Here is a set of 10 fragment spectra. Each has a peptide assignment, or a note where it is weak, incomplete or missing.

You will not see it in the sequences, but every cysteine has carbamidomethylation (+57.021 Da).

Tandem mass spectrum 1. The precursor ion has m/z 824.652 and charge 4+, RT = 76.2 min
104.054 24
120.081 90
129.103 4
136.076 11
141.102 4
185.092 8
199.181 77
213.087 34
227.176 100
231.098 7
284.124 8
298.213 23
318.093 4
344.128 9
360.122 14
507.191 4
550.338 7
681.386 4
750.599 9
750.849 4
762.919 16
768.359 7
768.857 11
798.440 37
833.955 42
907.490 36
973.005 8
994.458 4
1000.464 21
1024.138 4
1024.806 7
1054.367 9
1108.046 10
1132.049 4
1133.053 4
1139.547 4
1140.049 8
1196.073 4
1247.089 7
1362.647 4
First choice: LLAPDM(+15.99)FTESDDMFAAYFDSARLRAAGIGK
Estimated confidence: 0.80
Runners-up: LLAPDMFTESDDM(+15.99)FAAYFDSARLRAAGIGK, 0.10
Too few site-determining ions to place the modification firmly.
Protein: Serine/threonine-protein kinase PRP4 homolog (PRP4K, Q13523)
Observed mass: 3294.579 Da
Matched peaks (top candidate): immonium M 104.054, immonium F 120.081, y1-H2O 129.103, immonium Y 136.076, int PD-CO 185.092, a2 199.181, int PD 213.087, b2 227.176, int TE 231.098, int APD 284.124, b3 298.213, int SDD 318.093, int PDM(+15.99) 360.122, int PDM(+15.99)F 507.191, y11 2+ 550.338, y13 2+ 681.386, y14 2+ 762.919, y15 2+ 798.440, y16 2+ 833.955, y17 2+ 907.490, y18 2+ 973.005, y22 2+ 1196.073

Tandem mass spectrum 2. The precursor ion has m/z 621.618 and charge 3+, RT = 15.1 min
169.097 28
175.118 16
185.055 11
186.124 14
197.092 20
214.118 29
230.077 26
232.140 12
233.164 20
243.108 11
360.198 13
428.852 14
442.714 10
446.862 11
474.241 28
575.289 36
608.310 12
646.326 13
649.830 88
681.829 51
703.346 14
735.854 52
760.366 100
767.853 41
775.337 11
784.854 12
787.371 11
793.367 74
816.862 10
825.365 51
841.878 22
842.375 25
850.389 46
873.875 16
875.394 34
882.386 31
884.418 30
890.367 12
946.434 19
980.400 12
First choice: VNDGDM(+15.99)RLADGGATNQGR
Estimated confidence: 0.99
Matched intensity: 78%
Protein: Galectin-3-binding protein (LGALS3BP, Q08380)
Observed mass: 1861.832 Da
Matched peaks: y1 175.118, a2 186.124, b2-NH3 197.092, b2 214.118, int ND 230.077, y2 232.140, int NQ 243.108, y3 360.198, y4 474.241, y5 575.289, y12 2+ 608.310, y6 646.326, y13-CH4SO 2+ 649.830, y13 2+ 681.829, y7 703.346, y15-CH4SO 2+ 735.854, y8 760.366, y15 2+ 767.853, y16-CH4SO 2+ 793.367, y16 2+ 825.365, y17-CH4SO 2+ 850.389, y17-NH3 2+ 873.875, y9 875.394, y17 2+ 882.386, y10 946.434

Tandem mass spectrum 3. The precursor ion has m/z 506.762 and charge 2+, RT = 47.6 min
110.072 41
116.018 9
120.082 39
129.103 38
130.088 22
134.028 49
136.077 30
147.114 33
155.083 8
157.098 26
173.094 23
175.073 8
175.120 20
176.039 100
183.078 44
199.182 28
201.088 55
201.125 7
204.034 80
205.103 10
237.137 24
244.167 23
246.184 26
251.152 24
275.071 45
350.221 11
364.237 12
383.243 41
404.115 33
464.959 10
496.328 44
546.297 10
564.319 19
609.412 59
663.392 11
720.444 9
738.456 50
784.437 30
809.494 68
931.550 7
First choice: (+43.01)-CAELLHVK
Estimated confidence: 0.90
Matched intensity: 37%
Protein: Interleukin-17 receptor B (IL17RB, Q9NRM6)
Observed mass: 1011.509 Da
Matched peaks: immonium H 110.072, y1-H2O 129.103, y1-NH3 130.088, y1 147.114, y2 246.184, int LHV 350.221, int LLH 364.237, y3 383.243, y4 496.328, y5 609.412, y6-H2O 720.444, y6 738.456, y7 809.494

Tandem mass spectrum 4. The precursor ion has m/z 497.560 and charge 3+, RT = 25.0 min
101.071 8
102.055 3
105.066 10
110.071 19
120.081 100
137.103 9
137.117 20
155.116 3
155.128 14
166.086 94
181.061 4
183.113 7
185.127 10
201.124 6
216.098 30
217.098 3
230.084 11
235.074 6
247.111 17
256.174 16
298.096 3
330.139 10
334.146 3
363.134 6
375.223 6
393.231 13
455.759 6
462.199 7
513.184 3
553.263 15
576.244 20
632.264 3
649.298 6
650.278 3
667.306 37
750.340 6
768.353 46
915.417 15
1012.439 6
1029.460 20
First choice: WQM(+15.99)NFTVRYET
Estimated confidence: 0.60
Observed mass: 1489.658 Da
Matched peaks: immonium Q 101.071, y1-H2O 102.055, immonium F 120.081

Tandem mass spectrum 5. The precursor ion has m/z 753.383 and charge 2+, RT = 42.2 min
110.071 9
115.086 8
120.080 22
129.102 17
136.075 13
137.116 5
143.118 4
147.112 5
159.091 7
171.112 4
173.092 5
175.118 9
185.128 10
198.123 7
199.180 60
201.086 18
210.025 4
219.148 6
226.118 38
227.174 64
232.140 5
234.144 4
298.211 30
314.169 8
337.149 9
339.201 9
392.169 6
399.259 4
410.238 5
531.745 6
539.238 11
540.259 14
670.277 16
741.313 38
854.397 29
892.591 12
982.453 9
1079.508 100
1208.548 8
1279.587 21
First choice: LLAEPQIAMFCGR
Estimated confidence: 0.99
Matched intensity: 83%
Protein: Amyloid-beta precursor protein (APP, P05067)
Observed mass: 1504.751 Da
Matched peaks: immonium F 120.080, int AE-CO 173.092, y1 175.118, int LA 185.128, int PQ-CO 198.123, a2 199.180, int AE 201.086, int PQ 226.118, b2 227.174, y2 232.140, b3 298.211, int LAE 314.169, int PQI 339.201, y3 392.169, int PQIA 410.238, y9-NH3 2+ 531.745, y4 539.238, y9 2+ 540.259, y5 670.277, y6 741.313, y7 854.397, y8 982.453, y9 1079.508, y10 1208.548, y11 1279.587

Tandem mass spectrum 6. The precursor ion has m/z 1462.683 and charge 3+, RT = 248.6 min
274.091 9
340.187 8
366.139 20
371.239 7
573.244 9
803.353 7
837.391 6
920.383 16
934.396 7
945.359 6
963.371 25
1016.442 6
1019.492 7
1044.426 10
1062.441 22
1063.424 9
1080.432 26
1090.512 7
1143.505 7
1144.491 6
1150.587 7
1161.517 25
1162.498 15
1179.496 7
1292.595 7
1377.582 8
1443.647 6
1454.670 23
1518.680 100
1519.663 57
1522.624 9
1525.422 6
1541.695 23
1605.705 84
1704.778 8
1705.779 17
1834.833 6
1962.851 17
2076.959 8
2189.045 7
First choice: SLSEECQEVVDTYGSSILSILLEEVSPELVCSM(+15.99)LHLCSG
Estimated confidence: 0.90
Matched intensity: 66%
Protein: Prosaposin (PSAP, P07602)
Observed mass: 4385.027 Da
Matched peaks: int PEL 340.187, y5 573.244, y14 2+ 803.353, y8 920.383, b8-H2O 945.359, b8 963.371, b9-H2O 1044.426, b9 1062.441, y9 1080.432, b10-H2O 1143.505, b10-NH3 1144.491, b10 1161.517, y10 1179.496, y11 1292.595, b12 1377.582, y13-CH4SO 1454.670, y13 1518.680, b13-H2O 1522.624, y14 1605.705, y15 1704.778, y17 1962.851, y19 2189.045

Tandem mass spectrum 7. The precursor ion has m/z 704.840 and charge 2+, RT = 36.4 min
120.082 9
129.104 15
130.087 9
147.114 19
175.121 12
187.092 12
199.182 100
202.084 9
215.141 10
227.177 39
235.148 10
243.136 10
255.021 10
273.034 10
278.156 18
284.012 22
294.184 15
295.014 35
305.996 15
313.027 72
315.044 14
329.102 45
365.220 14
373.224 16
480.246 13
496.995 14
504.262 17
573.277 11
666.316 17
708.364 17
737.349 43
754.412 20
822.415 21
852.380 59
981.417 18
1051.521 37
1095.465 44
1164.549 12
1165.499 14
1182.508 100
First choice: LLSNEDAADDAFK
Estimated confidence: 0.99
Matched intensity: 52%
Protein: Sodium-dependent neutral amino acid transporter B(0)AT2 (SLC6A15, Q9H2J7)
Observed mass: 1407.665 Da
Matched peaks: immonium F 120.082, y1-H2O 129.104, y1-NH3 130.087, y1 147.114, a2 199.182, int SN 202.084, b2 227.177, y2 294.184, y3 365.220, y4 480.246, y6 666.316, y7 737.349, y8 852.380, y9 981.417, y10 1095.465, y11 1182.508

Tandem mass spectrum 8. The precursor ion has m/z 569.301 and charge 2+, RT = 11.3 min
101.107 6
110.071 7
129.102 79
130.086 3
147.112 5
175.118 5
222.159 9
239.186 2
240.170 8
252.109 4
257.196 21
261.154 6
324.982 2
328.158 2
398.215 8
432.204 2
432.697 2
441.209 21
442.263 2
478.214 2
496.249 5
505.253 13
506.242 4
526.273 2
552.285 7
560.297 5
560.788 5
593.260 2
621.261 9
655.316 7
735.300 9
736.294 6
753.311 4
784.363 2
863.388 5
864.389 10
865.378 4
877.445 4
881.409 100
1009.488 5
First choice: KKPEEQHNK
Estimated confidence: 0.99
Matched intensity: 88%
Protein: AKT-interacting protein (AKTIP, Q9H8T0)
Observed mass: 1136.587 Da
Matched peaks: a1 101.107, immonium H 110.071, y1-H2O 129.102, y1-NH3 130.086, y1 147.112, b2-H2O 239.186, b2-NH3 240.170, int HN 252.109, b2 257.196, y2 261.154, y5 2+ 328.158, y3 398.215, y7-H2O 2+ 432.204, y7-NH3 2+ 432.697, y7 2+ 441.209, b8 2+ 496.249, y8 2+ 505.253, y4 526.273, parent-H2O 2+ 560.297, parent-NH3 2+ 560.788, int PEEQH 621.261, y5 655.316, int PEEQHN 735.300, y6 784.363, y7-H2O 863.388, y7-NH3 864.389, b7 877.445, y7 881.409, y8 1009.488

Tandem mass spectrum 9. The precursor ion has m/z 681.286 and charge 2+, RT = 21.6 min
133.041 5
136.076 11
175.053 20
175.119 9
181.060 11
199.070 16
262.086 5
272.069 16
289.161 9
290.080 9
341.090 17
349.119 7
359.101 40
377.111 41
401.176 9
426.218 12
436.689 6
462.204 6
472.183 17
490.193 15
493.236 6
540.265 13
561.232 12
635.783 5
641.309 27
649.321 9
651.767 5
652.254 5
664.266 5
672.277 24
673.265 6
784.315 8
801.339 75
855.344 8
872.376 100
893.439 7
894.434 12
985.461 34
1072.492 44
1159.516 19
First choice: (+42.01)-CSSLACTNHNR
Estimated confidence: 0.99
Matched intensity: 84%
Observed mass: 1360.557 Da
Matched peaks: immonium C(cam) 133.041, a1 175.053, y1 175.119, a2 262.086, b2-H2O 272.069, y2 289.161, b2 290.080, a3 349.119, b3-H2O 359.101, b3 377.111, y6 2+ 401.176, y3 426.218, y7 2+ 436.689, b4-H2O 472.183, b4 490.193, y8 2+ 493.236, y4 540.265, b5 561.232, y5 641.309, parent-H2O 2+ 672.277, y6-NH3 784.315, y6 801.339, y7-NH3 855.344, y7 872.376, y8 985.461, y9 1072.492, y10 1159.516

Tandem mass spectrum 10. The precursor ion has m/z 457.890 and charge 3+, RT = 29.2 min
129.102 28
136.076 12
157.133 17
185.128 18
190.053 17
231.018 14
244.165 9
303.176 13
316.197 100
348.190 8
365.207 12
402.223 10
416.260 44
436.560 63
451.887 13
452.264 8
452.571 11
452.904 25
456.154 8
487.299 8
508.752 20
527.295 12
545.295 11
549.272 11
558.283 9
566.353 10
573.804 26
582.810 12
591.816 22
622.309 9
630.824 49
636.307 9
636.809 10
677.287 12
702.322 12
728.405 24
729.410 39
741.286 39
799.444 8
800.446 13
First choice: (+42.01)-M(+15.99)EHLGDSKLQR
Estimated confidence: 0.90
Matched intensity: 49%
Protein: Zinc finger and SCAN domain-containing protein 31 (ZSCAN31, Q96LW9)
Observed mass: 1370.648 Da
Matched peaks: b1 190.053, y2 303.176, y5 2+ 316.197, y7 2+ 402.223, y3 416.260, parent-CH4SO 3+ 436.560, parent-H2O 3+ 451.887, b3 456.154, y9 2+ 527.295, y10-H2O 2+ 582.810, y10 2+ 591.816, b6-CH4SO 677.287, y6-H2O 728.405, b6 741.286

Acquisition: The sample is from Homo sapiens. The experiment used HCD for fragmentation.